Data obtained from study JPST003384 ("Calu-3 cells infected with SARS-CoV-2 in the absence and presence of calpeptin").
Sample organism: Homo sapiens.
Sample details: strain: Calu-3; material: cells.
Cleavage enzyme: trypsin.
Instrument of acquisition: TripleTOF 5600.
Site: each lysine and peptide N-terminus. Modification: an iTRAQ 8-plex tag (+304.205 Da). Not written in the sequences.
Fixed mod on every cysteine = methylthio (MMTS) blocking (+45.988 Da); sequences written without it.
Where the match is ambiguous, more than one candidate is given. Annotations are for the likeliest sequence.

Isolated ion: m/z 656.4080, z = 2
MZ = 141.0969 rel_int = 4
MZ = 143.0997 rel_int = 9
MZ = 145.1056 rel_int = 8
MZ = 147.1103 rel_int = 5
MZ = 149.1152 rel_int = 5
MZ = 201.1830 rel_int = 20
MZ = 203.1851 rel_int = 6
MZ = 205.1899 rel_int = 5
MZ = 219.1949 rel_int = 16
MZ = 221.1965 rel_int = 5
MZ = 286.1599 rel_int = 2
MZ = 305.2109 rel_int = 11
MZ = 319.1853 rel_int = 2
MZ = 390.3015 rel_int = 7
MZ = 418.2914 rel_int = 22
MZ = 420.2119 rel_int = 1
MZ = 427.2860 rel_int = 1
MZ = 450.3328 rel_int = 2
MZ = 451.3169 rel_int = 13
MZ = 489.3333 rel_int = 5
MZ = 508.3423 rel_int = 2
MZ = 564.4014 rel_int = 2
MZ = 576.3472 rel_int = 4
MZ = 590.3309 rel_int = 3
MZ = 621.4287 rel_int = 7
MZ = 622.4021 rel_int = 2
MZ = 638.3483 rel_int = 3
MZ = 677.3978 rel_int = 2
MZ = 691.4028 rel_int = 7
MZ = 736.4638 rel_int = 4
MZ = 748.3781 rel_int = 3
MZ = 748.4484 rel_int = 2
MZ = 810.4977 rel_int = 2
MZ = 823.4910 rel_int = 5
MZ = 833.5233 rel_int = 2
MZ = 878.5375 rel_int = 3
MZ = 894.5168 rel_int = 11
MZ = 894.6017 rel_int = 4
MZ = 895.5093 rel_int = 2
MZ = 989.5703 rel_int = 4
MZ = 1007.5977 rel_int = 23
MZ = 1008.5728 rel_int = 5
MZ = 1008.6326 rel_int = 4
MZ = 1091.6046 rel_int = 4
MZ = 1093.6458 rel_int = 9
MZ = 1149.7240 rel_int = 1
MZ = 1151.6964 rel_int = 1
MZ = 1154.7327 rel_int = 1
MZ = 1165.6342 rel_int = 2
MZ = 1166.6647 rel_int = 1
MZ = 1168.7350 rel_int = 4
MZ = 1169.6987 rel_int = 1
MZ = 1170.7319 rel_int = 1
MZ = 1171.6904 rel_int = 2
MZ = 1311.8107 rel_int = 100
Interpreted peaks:
mz,ion
451.3169,y1 +K
564.4014,y2 +L
621.4287,y3 +G
736.4638,y4 +D
823.4910,y5 +S
894.5168,y6 +A
418.2914,b1 +I
489.3333,b2 +A
691.4028,b4 +SD
390.3015,a1
1311.8107,precursor
305.2109,intact tag
Assignment: IASDGLK 0.98
PTMs: only the fixed ones; Monoisotopic mass: 1310.8019 Da; Precursor error: -0.4 ppm; Bond coverage: 6 of 6; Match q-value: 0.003; Protein: Small ribosomal subunit protein eS1 (RPS3A, P61247); Organism: Homo sapiens